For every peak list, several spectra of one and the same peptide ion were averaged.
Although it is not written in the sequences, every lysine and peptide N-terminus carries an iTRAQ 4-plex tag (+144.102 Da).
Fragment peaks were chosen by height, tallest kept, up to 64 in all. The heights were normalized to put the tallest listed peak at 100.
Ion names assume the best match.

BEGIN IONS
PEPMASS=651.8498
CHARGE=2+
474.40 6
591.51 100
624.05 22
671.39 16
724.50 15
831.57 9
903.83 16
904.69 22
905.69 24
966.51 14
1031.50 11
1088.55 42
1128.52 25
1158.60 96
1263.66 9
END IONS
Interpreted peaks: b9 at 1128.52; b8-H2O++ at 474.40
Possible identities:
1. AGAIHEEIYR, 0.60

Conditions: The sample comes from Arabidopsis thaliana. Ions fragmented via CID. Fragment tolerance: 0.5 m/z.